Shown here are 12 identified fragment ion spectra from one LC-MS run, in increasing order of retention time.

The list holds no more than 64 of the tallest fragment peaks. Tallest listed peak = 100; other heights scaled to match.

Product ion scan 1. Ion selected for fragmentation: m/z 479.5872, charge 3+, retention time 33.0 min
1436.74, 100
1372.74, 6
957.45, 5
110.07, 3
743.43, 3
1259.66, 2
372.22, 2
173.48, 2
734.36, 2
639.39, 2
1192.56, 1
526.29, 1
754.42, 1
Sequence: RM[+15.9949]IHEDTRHLL
Probability: 0.90
Precursor error: +3.0 ppm | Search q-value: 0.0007 | From protein: Pogo transposable element with ZNF domain (POGZ, Q7Z3K3) | Position in protein: 610-620
What each peak is:
1436.74, 100 = prec
1372.74, 6 = ?
957.45, 5 = ?
110.07, 3 = immonium H
743.43, 3 = ?
1259.66, 2 = ?
372.22, 2 = ?
173.48, 2 = ?
734.36, 2 = b6-CH4SO
639.39, 2 = y5
1192.56, 1 = b9
526.29, 1 = ?
754.42, 1 = y6

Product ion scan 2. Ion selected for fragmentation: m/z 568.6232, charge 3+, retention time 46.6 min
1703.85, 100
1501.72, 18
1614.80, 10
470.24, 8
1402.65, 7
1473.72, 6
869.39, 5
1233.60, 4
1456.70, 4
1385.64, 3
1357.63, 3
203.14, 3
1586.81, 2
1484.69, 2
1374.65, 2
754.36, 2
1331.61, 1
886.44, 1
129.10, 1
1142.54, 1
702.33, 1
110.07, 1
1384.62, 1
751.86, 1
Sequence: RTPDFHDKYGNAVLA
Probability: 0.99
Precursor error: +3.0 ppm | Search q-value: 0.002 | From protein: Cytochrome c oxidase subunit 7B, mitochondrial (COX7B, P24311) | Position in protein: 29-43
What each peak is:
1703.85, 100 = prec
1501.72, 18 = b13
1614.80, 10 = b14
470.24, 8 = b4
1402.65, 7 = b12
1473.72, 6 = a13
869.39, 5 = b7
1233.60, 4 = ?
1456.70, 4 = ?
1385.64, 3 = ?
1357.63, 3 = ?
203.14, 3 = y2
1586.81, 2 = a14
1484.69, 2 = b13-NH3
1374.65, 2 = a12
754.36, 2 = b6
1331.61, 1 = b11
886.44, 1 = ?
129.10, 1 = ?
1142.54, 1 = b9-H2O
702.33, 1 = ?
110.07, 1 = immonium H
1384.62, 1 = ?
751.86, 1 = ?

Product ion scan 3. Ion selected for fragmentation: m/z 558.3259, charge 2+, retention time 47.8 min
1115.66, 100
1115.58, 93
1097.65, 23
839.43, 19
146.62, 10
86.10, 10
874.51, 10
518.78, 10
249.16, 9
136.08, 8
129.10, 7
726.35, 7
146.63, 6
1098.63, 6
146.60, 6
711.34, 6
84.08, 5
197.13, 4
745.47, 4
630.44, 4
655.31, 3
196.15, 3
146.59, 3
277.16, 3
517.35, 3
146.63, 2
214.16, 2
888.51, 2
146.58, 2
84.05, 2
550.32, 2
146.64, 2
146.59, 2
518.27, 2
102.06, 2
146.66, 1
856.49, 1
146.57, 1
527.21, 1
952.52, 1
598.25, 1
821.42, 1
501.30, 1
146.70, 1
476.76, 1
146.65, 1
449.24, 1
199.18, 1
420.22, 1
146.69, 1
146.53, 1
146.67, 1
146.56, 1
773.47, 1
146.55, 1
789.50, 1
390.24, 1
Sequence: QIEDLTRKL
Probability: 0.90
Precursor error: +2.4 ppm | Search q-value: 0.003 | From protein: Splicing factor 1 (SF1, Q15637) | Position in protein: 57-65
What each peak is:
1115.66, 100 = ?
1115.58, 93 = ?
1097.65, 23 = ?
839.43, 19 = b7-NH3
146.62, 10 = ?
86.10, 10 = immonium L/I
874.51, 10 = y7
518.78, 10 = ?
249.16, 9 = ?
136.08, 8 = ?
129.10, 7 = ?
726.35, 7 = ?
146.63, 6 = ?
1098.63, 6 = ?
146.60, 6 = ?
711.34, 6 = ?
84.08, 5 = immonium K-NH3
197.13, 4 = ?
745.47, 4 = y6
630.44, 4 = y5
655.31, 3 = ?
196.15, 3 = ?
146.59, 3 = ?
277.16, 3 = ?
517.35, 3 = y4
146.63, 2 = ?
214.16, 2 = a2
888.51, 2 = ?
146.58, 2 = ?
84.05, 2 = immonium E-H2O
550.32, 2 = ?
146.64, 2 = ?
146.59, 2 = ?
518.27, 2 = ?
102.06, 2 = immonium E
146.66, 1 = ?
856.49, 1 = y7-H2O
146.57, 1 = ?
527.21, 1 = ?
952.52, 1 = ?
598.25, 1 = ?
821.42, 1 = ?
501.30, 1 = ?
146.70, 1 = ?
476.76, 1 = ?
146.65, 1 = ?
449.24, 1 = ?
199.18, 1 = ?
420.22, 1 = b7-NH3^2
146.69, 1 = ?
146.53, 1 = ?
146.67, 1 = ?
146.56, 1 = ?
773.47, 1 = ?
146.55, 1 = ?
789.50, 1 = ?
390.24, 1 = ?

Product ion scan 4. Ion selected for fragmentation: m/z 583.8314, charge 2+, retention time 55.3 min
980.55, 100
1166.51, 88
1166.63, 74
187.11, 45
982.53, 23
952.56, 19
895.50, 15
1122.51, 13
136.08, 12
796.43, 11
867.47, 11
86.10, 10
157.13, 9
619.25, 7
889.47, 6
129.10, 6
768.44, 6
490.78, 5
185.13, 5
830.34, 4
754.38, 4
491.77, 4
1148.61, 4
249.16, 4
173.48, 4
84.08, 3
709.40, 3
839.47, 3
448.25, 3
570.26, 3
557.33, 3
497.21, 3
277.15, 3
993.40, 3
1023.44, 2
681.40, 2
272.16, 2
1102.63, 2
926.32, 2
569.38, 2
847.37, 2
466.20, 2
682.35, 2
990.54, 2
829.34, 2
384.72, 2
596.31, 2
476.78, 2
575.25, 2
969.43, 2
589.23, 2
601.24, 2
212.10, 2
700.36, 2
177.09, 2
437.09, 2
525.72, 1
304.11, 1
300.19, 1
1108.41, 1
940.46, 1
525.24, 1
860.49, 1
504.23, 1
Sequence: AISPNDRLIPA
Probability: 0.99
Precursor error: +2.3 ppm | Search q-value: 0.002 | From protein: Erbin (ERBIN, Q96RT1) | Position in protein: 1058-1068
What each peak is:
980.55, 100 = b9
1166.51, 88 = ?
1166.63, 74 = ?
187.11, 45 = y2
982.53, 23 = y9
952.56, 19 = a9
895.50, 15 = y8
1122.51, 13 = ?
136.08, 12 = ?
796.43, 11 = ?
867.47, 11 = b8
86.10, 10 = immonium L/I
157.13, 9 = a2
619.25, 7 = ?
889.47, 6 = ?
129.10, 6 = ?
768.44, 6 = ?
490.78, 5 = b9^2
185.13, 5 = b2
830.34, 4 = ?
754.38, 4 = b7
491.77, 4 = y9^2
1148.61, 4 = ?
249.16, 4 = ?
173.48, 4 = ?
84.08, 3 = ?
709.40, 3 = internal PNDRLI
839.47, 3 = a8
448.25, 3 = y8^2
570.26, 3 = ?
557.33, 3 = ?
497.21, 3 = ?
277.15, 3 = ?
993.40, 3 = ?
1023.44, 2 = ?
681.40, 2 = ?
272.16, 2 = b3
1102.63, 2 = ?
926.32, 2 = ?
569.38, 2 = y5
847.37, 2 = ?
466.20, 2 = ?
682.35, 2 = ?
990.54, 2 = ?
829.34, 2 = ?
384.72, 2 = ?
596.31, 2 = internal PNDRL
476.78, 2 = ?
575.25, 2 = ?
969.43, 2 = ?
589.23, 2 = ?
601.24, 2 = ?
212.10, 2 = internal PN
700.36, 2 = ?
177.09, 2 = ?
437.09, 2 = ?
525.72, 1 = ?
304.11, 1 = ?
300.19, 1 = y3
1108.41, 1 = ?
940.46, 1 = ?
525.24, 1 = ?
860.49, 1 = ?
504.23, 1 = ?

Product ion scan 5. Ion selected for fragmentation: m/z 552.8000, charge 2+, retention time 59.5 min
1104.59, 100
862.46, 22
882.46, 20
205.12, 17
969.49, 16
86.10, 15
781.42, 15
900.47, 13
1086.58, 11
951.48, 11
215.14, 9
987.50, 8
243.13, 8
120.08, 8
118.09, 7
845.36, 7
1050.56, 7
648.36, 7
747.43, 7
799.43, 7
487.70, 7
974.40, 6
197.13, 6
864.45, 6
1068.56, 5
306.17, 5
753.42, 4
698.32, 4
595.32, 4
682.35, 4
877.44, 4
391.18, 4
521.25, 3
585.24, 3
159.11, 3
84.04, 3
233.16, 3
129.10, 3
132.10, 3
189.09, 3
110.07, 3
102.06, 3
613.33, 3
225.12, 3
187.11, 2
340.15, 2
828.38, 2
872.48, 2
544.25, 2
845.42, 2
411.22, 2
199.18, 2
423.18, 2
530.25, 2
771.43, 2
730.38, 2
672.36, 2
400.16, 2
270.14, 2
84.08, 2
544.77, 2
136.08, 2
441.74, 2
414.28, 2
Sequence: ELDVRSVTSV
Probability: 0.99
Precursor error: +2.9 ppm | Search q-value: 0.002 | From protein: Ribosome biogenesis protein SLX9 homolog (SLX9, Q9NSI2) | Position in protein: 68-77
What each peak is:
1104.59, 100 = prec
862.46, 22 = y8
882.46, 20 = b8-H2O
205.12, 17 = y2
969.49, 16 = b9-H2O
86.10, 15 = immonium L/I
781.42, 15 = b7-H2O
900.47, 13 = b8
1086.58, 11 = ?
951.48, 11 = ?
215.14, 9 = a2
987.50, 8 = b9
243.13, 8 = b2
120.08, 8 = ?
118.09, 7 = y1
845.36, 7 = ?
1050.56, 7 = ?
648.36, 7 = y6
747.43, 7 = y7
799.43, 7 = b7
487.70, 7 = ?
974.40, 6 = ?
197.13, 6 = ?
864.45, 6 = ?
1068.56, 5 = ?
306.17, 5 = y3
753.42, 4 = ?
698.32, 4 = ?
595.32, 4 = b5-H2O
682.35, 4 = b6-H2O
877.44, 4 = ?
391.18, 4 = ?
521.25, 3 = ?
585.24, 3 = ?
159.11, 3 = ?
84.04, 3 = immonium E-H2O
233.16, 3 = ?
129.10, 3 = ?
132.10, 3 = ?
189.09, 3 = internal TS
110.07, 3 = ?
102.06, 3 = a1
613.33, 3 = b5
225.12, 3 = b2-H2O
187.11, 2 = y2-H2O
340.15, 2 = b3-H2O
828.38, 2 = ?
872.48, 2 = a8
544.25, 2 = ?
845.42, 2 = ?
411.22, 2 = ?
199.18, 2 = ?
423.18, 2 = ?
530.25, 2 = ?
771.43, 2 = a7
730.38, 2 = ?
672.36, 2 = ?
400.16, 2 = ?
270.14, 2 = ?
84.08, 2 = ?
544.77, 2 = ?
136.08, 2 = ?
441.74, 2 = b8-H2O^2
414.28, 2 = ?
Probable co-eluting peptide: GQFHDLM[+15.9949]EL [z=2] - y1 132.10, b5 585.24, b6 698.32, b7 845.36, b8 974.40

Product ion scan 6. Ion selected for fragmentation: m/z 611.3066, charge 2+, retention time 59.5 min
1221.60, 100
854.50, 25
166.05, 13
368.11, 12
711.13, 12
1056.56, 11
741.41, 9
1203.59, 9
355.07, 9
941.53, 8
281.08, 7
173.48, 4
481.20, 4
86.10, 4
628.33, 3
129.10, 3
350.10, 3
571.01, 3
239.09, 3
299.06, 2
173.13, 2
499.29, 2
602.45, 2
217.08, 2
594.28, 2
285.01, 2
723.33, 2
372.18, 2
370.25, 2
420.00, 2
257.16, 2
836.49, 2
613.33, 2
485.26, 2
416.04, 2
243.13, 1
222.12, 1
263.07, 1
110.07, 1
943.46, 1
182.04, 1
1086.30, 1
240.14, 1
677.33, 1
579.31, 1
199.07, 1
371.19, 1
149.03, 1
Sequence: KQLEELLSDM[+15.9949]
Probability: 0.99
Precursor error: +2.3 ppm | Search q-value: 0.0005 | From protein: Chromodomain-helicase-DNA-binding protein 4 (CHD4, Q14839) | Position in protein: 1855-1864
What each peak is:
1221.60, 100 = prec
854.50, 25 = b7
166.05, 13 = y1
368.11, 12 = y3
711.13, 12 = ?
1056.56, 11 = b9
741.41, 9 = b6
1203.59, 9 = ?
355.07, 9 = ?
941.53, 8 = b8
281.08, 7 = y2
173.48, 4 = ?
481.20, 4 = y4
86.10, 4 = immonium L/I
628.33, 3 = b5
129.10, 3 = ?
350.10, 3 = y3-H2O
571.01, 3 = ?
239.09, 3 = ?
299.06, 2 = ?
173.13, 2 = ?
499.29, 2 = b4
602.45, 2 = ?
217.08, 2 = y2-CH4SO
594.28, 2 = y5
285.01, 2 = ?
723.33, 2 = y6
372.18, 2 = internal LEE
370.25, 2 = b3
420.00, 2 = ?
257.16, 2 = b2
836.49, 2 = b7-H2O
613.33, 2 = ?
485.26, 2 = internal LEEL
416.04, 2 = ?
243.13, 1 = ?
222.12, 1 = ?
263.07, 1 = y2-H2O
110.07, 1 = ?
943.46, 1 = ?
182.04, 1 = ?
1086.30, 1 = ?
240.14, 1 = b2-NH3
677.33, 1 = ?
579.31, 1 = prec-CH4SO^2
199.07, 1 = ?
371.19, 1 = internal QLE
149.03, 1 = ?

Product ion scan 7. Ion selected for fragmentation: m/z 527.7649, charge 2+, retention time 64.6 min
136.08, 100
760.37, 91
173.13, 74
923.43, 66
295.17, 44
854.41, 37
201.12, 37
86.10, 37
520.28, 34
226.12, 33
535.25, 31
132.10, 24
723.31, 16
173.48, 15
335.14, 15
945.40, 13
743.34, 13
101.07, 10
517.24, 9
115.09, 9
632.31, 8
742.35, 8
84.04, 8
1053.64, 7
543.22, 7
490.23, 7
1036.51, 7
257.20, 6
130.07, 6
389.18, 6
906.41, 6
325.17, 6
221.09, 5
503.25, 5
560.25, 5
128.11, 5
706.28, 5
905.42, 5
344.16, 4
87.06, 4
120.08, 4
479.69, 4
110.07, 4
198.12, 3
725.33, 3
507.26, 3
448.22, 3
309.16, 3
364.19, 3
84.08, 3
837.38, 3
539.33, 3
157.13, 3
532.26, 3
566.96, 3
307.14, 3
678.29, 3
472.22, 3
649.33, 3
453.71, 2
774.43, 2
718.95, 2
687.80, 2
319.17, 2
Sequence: TVYGNPQYL
Probability: 0.99
Precursor error: +2.0 ppm | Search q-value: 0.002 | From protein: UDP-glucose 4-epimerase (GALE, Q14376) | Position in protein: 134-142
What each peak is:
136.08, 100 = immonium Y
760.37, 91 = b7
173.13, 74 = a2
923.43, 66 = b8
295.17, 44 = y2
854.41, 37 = y7
201.12, 37 = b2
86.10, 37 = immonium L/I
520.28, 34 = y4
226.12, 33 = internal PQ
535.25, 31 = b5
132.10, 24 = y1
723.31, 16 = ?
173.48, 15 = ?
335.14, 15 = internal YGN
945.40, 13 = ?
743.34, 13 = b7-NH3
101.07, 10 = immonium Q
517.24, 9 = b5-H2O
115.09, 9 = ?
632.31, 8 = b6
742.35, 8 = b7-H2O
84.04, 8 = immonium Q-NH3
1053.64, 7 = ?
543.22, 7 = ?
490.23, 7 = ?
1036.51, 7 = ?
257.20, 6 = ?
130.07, 6 = ?
389.18, 6 = internal PQY
906.41, 6 = b8-NH3
325.17, 6 = ?
221.09, 5 = internal YG
503.25, 5 = y4-NH3
560.25, 5 = ?
128.11, 5 = ?
706.28, 5 = ?
905.42, 5 = b8-H2O
344.16, 4 = ?
87.06, 4 = immonium N
120.08, 4 = ?
479.69, 4 = ?
110.07, 4 = ?
198.12, 3 = internal PQ-CO
725.33, 3 = ?
507.26, 3 = a5
448.22, 3 = ?
309.16, 3 = ?
364.19, 3 = b3
84.08, 3 = ?
837.38, 3 = y7-NH3
539.33, 3 = ?
157.13, 3 = ?
532.26, 3 = ?
566.96, 3 = ?
307.14, 3 = ?
678.29, 3 = ?
472.22, 3 = ?
649.33, 3 = ?
453.71, 2 = ?
774.43, 2 = ?
718.95, 2 = ?
687.80, 2 = ?
319.17, 2 = ?

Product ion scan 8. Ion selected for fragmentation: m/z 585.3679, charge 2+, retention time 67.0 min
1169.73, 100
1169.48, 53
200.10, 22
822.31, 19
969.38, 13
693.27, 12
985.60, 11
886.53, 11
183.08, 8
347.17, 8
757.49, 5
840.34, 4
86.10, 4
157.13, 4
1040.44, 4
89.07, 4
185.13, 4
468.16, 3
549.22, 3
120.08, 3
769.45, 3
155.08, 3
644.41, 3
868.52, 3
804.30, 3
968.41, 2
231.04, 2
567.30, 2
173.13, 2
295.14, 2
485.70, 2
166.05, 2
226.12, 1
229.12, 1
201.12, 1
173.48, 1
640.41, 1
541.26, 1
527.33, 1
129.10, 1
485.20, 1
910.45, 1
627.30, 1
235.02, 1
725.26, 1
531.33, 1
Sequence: ALVELLREKV
Probability: 0.90
Precursor error: +2.8 ppm | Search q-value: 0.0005 | From protein: Rho guanine nucleotide exchange factor 2 (ARHGEF2, Q92974) | Position in protein: 603-612
What each peak is:
1169.73, 100 = prec
1169.48, 53 = ?
200.10, 22 = ?
822.31, 19 = ?
969.38, 13 = ?
693.27, 12 = ?
985.60, 11 = y8
886.53, 11 = y7
183.08, 8 = ?
347.17, 8 = ?
757.49, 5 = y6
840.34, 4 = ?
86.10, 4 = immonium L/I
157.13, 4 = a2
1040.44, 4 = ?
89.07, 4 = ?
185.13, 4 = b2
468.16, 3 = ?
549.22, 3 = ?
120.08, 3 = ?
769.45, 3 = ?
155.08, 3 = ?
644.41, 3 = y5
868.52, 3 = y7-H2O
804.30, 3 = ?
968.41, 2 = ?
231.04, 2 = ?
567.30, 2 = ?
173.13, 2 = ?
295.14, 2 = ?
485.70, 2 = ?
166.05, 2 = ?
226.12, 1 = ?
229.12, 1 = ?
201.12, 1 = ?
173.48, 1 = ?
640.41, 1 = ?
541.26, 1 = ?
527.33, 1 = ?
129.10, 1 = ?
485.20, 1 = ?
910.45, 1 = ?
627.30, 1 = ?
235.02, 1 = ?
725.26, 1 = ?
531.33, 1 = y4

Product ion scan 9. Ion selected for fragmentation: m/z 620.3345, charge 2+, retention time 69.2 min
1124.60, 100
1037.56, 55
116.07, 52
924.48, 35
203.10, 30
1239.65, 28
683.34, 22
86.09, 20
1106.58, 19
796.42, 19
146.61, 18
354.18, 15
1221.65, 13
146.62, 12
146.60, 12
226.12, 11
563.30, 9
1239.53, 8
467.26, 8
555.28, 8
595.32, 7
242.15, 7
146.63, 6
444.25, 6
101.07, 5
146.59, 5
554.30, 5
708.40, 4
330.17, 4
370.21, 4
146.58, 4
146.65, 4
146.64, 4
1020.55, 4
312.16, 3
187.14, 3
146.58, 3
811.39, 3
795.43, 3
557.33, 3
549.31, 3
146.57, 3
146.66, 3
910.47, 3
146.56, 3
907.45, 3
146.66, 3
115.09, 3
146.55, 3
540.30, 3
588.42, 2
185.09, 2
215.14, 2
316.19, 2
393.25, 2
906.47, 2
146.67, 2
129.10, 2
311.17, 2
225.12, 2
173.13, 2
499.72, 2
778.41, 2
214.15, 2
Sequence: ITDPQQLQLSP
Probability: 0.99
Precursor error: +3.0 ppm | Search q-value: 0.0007 | From protein: Ribonucleoside-diphosphate reductase subunit M2 (RRM2, P31350) | Position in protein: 11-21
What each peak is:
1124.60, 100 = b10
1037.56, 55 = b9
116.07, 52 = y1
924.48, 35 = b8
203.10, 30 = y2
1239.65, 28 = ?
683.34, 22 = b6
86.09, 20 = immonium L/I
1106.58, 19 = b10-H2O
796.42, 19 = b7
146.61, 18 = ?
354.18, 15 = internal PQQ
1221.65, 13 = ?
146.62, 12 = ?
146.60, 12 = ?
226.12, 11 = internal PQ
563.30, 9 = ?
1239.53, 8 = ?
467.26, 8 = internal PQQL
555.28, 8 = b5
595.32, 7 = internal PQQLQ
242.15, 7 = internal QL
146.63, 6 = ?
444.25, 6 = y4
101.07, 5 = immonium Q
146.59, 5 = ?
554.30, 5 = ?
708.40, 4 = internal PQQLQL
330.17, 4 = b3
370.21, 4 = internal QQL
146.58, 4 = ?
146.65, 4 = ?
146.64, 4 = ?
1020.55, 4 = ?
312.16, 3 = b3-H2O
187.14, 3 = a2
146.58, 3 = ?
811.39, 3 = ?
795.43, 3 = y7-H2O
557.33, 3 = y5
549.31, 3 = ?
146.57, 3 = ?
146.66, 3 = ?
910.47, 3 = ?
146.56, 3 = ?
907.45, 3 = b8-NH3
146.66, 3 = ?
115.09, 3 = ?
146.55, 3 = ?
540.30, 3 = y5-NH3
588.42, 2 = ?
185.09, 2 = y2-H2O
215.14, 2 = b2
316.19, 2 = y3
393.25, 2 = ?
906.47, 2 = b8-H2O
146.67, 2 = ?
129.10, 2 = ?
311.17, 2 = ?
225.12, 2 = ?
173.13, 2 = ?
499.72, 2 = ?
778.41, 2 = b7-H2O
214.15, 2 = internal QL-CO

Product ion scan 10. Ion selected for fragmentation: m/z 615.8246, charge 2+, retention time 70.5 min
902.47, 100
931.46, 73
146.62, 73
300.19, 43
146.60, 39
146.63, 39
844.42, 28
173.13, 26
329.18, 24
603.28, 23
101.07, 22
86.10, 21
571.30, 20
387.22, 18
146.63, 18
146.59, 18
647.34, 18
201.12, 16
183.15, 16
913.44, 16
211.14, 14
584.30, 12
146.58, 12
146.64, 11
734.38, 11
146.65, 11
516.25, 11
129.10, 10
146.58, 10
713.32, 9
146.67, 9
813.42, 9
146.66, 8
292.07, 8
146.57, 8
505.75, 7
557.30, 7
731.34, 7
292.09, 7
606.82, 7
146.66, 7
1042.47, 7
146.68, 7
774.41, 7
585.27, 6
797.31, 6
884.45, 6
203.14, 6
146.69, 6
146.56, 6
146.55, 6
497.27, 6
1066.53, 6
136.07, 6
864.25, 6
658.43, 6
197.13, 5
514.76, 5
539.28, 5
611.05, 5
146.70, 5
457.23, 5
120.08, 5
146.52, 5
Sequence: SLQPASM[+15.9949]ISPLA
Probability: 0.99
Precursor error: +1.7 ppm | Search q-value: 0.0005 | From protein: RNA-binding motif, single-stranded-interacting protein 1 (RBMS1, P29558) | Position in protein: 330-341
What each peak is:
902.47, 100 = y9
931.46, 73 = b9
146.62, 73 = ?
300.19, 43 = y3
146.60, 39 = ?
146.63, 39 = ?
844.42, 28 = b8
173.13, 26 = a2
329.18, 24 = b3
603.28, 23 = internal PASM[+15.9949]IS
101.07, 22 = immonium Q
86.10, 21 = immonium L/I
571.30, 20 = ?
387.22, 18 = y4
146.63, 18 = ?
146.59, 18 = ?
647.34, 18 = y6
201.12, 16 = b2
183.15, 16 = internal PL-CO
913.44, 16 = b9-H2O
211.14, 14 = internal PL
584.30, 12 = b6
146.58, 12 = ?
146.64, 11 = ?
734.38, 11 = y7
146.65, 11 = ?
516.25, 11 = internal PASM[+15.9949]I
129.10, 10 = ?
146.58, 10 = ?
713.32, 9 = b7-H2O
146.67, 9 = ?
813.42, 9 = ?
146.66, 8 = ?
292.07, 8 = ?
146.57, 8 = ?
505.75, 7 = ?
557.30, 7 = ?
731.34, 7 = b7
292.09, 7 = ?
606.82, 7 = prec-H2O^2
146.66, 7 = ?
1042.47, 7 = ?
146.68, 7 = ?
774.41, 7 = ?
585.27, 6 = ?
797.31, 6 = ?
884.45, 6 = y9-H2O
203.14, 6 = y2
146.69, 6 = ?
146.56, 6 = ?
146.55, 6 = ?
497.27, 6 = b5
1066.53, 6 = ?
136.07, 6 = ?
864.25, 6 = ?
658.43, 6 = ?
197.13, 5 = ?
514.76, 5 = ?
539.28, 5 = ?
611.05, 5 = ?
146.70, 5 = ?
457.23, 5 = ?
120.08, 5 = ?
146.52, 5 = ?

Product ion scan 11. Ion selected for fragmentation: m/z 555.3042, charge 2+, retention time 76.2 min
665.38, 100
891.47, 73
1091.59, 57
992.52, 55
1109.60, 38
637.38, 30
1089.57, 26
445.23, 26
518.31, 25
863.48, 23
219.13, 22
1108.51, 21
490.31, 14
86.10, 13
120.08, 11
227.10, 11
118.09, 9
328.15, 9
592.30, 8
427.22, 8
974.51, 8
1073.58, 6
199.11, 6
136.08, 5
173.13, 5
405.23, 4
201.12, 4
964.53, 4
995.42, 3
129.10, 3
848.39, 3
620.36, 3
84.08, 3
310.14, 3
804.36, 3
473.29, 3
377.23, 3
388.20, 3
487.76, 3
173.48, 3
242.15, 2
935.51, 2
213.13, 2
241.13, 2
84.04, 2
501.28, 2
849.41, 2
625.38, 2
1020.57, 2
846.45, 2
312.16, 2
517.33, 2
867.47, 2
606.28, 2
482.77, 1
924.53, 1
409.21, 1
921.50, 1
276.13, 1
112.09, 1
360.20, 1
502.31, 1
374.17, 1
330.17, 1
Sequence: RTFIFPETV
Probability: 0.99
Precursor error: +1.9 ppm | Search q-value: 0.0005 | From protein: T-box transcription factor TBX20 (TBX20, Q9UMR3) | Position in protein: 252-260
What each peak is:
665.38, 100 = b5
891.47, 73 = b7
1091.59, 57 = ?
992.52, 55 = b8
1109.60, 38 = prec
637.38, 30 = a5
1089.57, 26 = ?
445.23, 26 = y4
518.31, 25 = b4
863.48, 23 = a7
219.13, 22 = y2
1108.51, 21 = ?
490.31, 14 = a4
86.10, 13 = immonium L/I
120.08, 11 = immonium F
227.10, 11 = internal PE
118.09, 9 = y1
328.15, 9 = internal PET
592.30, 8 = y5
427.22, 8 = y4-H2O
974.51, 8 = b8-H2O
1073.58, 6 = ?
199.11, 6 = internal PE-CO
136.08, 5 = ?
173.13, 5 = ?
405.23, 4 = b3
201.12, 4 = y2-H2O
964.53, 4 = a8
995.42, 3 = ?
129.10, 3 = ?
848.39, 3 = ?
620.36, 3 = ?
84.08, 3 = ?
310.14, 3 = internal PET-H2O
804.36, 3 = ?
473.29, 3 = ?
377.23, 3 = a3
388.20, 3 = b3-NH3
487.76, 3 = b8-H2O^2
173.48, 3 = ?
242.15, 2 = ?
935.51, 2 = ?
213.13, 2 = ?
241.13, 2 = b2-NH3
84.04, 2 = immonium E-H2O
501.28, 2 = b4-NH3
849.41, 2 = ?
625.38, 2 = ?
1020.57, 2 = ?
846.45, 2 = ?
312.16, 2 = ?
517.33, 2 = ?
867.47, 2 = ?
606.28, 2 = ?
482.77, 1 = ?
924.53, 1 = ?
409.21, 1 = ?
921.50, 1 = ?
276.13, 1 = ?
112.09, 1 = immonium R-NH3
360.20, 1 = ?
502.31, 1 = ?
374.17, 1 = internal FPE
330.17, 1 = y3-H2O

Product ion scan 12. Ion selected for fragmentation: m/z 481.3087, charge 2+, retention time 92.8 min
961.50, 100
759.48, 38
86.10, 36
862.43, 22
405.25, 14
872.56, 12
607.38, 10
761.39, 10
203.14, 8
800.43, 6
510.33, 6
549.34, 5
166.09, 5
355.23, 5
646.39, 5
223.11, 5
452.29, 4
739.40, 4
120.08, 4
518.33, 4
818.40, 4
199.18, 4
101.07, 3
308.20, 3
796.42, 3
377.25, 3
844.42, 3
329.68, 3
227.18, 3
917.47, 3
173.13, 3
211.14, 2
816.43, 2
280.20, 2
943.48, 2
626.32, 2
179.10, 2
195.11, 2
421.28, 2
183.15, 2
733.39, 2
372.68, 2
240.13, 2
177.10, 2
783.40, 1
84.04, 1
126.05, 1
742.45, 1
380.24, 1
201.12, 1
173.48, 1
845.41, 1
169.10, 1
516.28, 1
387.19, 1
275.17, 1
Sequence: LLQPPPLLA
Probability: 0.99
Precursor error: +2.1 ppm | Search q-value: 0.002 | From protein: Stromelysin-3 (MMP11, P24347) | Position in protein: 23-31
What each peak is:
961.50, 100 = ?
759.48, 38 = b7
86.10, 36 = immonium L/I
862.43, 22 = ?
405.25, 14 = internal PPPL
872.56, 12 = b8
607.38, 10 = y6
761.39, 10 = ?
203.14, 8 = y2
800.43, 6 = ?
510.33, 6 = y5
549.34, 5 = b5
166.09, 5 = ?
355.23, 5 = b3
646.39, 5 = b6
223.11, 5 = ?
452.29, 4 = b4
739.40, 4 = ?
120.08, 4 = ?
518.33, 4 = internal PPPLL
818.40, 4 = ?
199.18, 4 = a2
101.07, 3 = immonium Q
308.20, 3 = internal PPL
796.42, 3 = ?
377.25, 3 = ?
844.42, 3 = ?
329.68, 3 = ?
227.18, 3 = b2
917.47, 3 = ?
173.13, 3 = ?
211.14, 2 = ?
816.43, 2 = ?
280.20, 2 = ?
943.48, 2 = ?
626.32, 2 = ?
179.10, 2 = ?
195.11, 2 = ?
421.28, 2 = internal PPLL
183.15, 2 = ?
733.39, 2 = ?
372.68, 2 = ?
240.13, 2 = ?
177.10, 2 = ?
783.40, 1 = ?
84.04, 1 = immonium Q-NH3
126.05, 1 = ?
742.45, 1 = b7-NH3
380.24, 1 = ?
201.12, 1 = ?
173.48, 1 = ?
845.41, 1 = ?
169.10, 1 = ?
516.28, 1 = ?
387.19, 1 = ?
275.17, 1 = ?

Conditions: In terms of species, the sample is from Homo sapiens. The study characterises the HLA class I immunopeptidome of an Ewing sarcoma cell line expressing HLA-A*02:01 to find presented epitopes of the tumour-associated antigen LOXHD1. Cells were analysed before and after interferon gamma exposure, and the eluted peptides were fractionated into pools before LC-MS. Sample details: run type: fraction series; strain: SK-N-MC expressing HLA-A*02:01; material: cells; health: Ewing sarcoma; treatment: untreated; extract: HLA class I peptides (bb7.2 immunoprecipitation); fraction: 8. No protease was added before measurement. Instrument | Orbitrap Fusion.